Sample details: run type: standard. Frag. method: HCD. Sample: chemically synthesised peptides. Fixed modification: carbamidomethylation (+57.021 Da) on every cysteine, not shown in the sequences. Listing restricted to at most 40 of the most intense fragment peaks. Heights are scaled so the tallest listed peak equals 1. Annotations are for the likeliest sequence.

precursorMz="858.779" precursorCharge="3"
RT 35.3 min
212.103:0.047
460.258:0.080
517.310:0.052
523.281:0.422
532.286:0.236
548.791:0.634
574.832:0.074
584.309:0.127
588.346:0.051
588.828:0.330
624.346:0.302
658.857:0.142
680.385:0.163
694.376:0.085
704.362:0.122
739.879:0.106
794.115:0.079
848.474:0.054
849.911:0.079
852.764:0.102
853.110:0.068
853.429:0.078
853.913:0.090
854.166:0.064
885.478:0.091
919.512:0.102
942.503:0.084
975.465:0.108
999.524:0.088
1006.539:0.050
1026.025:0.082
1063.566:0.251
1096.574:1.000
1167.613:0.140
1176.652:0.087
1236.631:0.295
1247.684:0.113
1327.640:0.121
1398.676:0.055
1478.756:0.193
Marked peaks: y5 517.310 | y6 +A 588.346 | y9 +PEA 885.478 | y10 +G 942.503 | y11 +G 999.524 | y12 +P 1096.574 | y12^2 548.791 | y13 +A 1167.613 | y13^2 584.309 | y14 +C 1327.640 | y15 +A 1398.676 | b8 680.385 | b10 +PA 848.474 | b11 +A 919.512 | b11^2 460.258 | b12 +S 1006.539 | b13 +G 1063.566 | b13^2 532.286 | b14 +L 1176.652 | b14^2 588.828 | b15 +A 1247.684 | b15^2 624.346 | b16^2 +C 704.362 | b17 +A 1478.756 | b17^2 739.879 | b13-18^2 523.281 | precursor-17^3 853.110 | int. PGG 212.103
Call: RGPLGGAAPAASGLACAPGGPEAATGALR
Reliability: 99%
Chemical formula: C108H180N36O35S; Monoisotopic mass: 2573.3133 Da; Observed mass: 2573.315 Da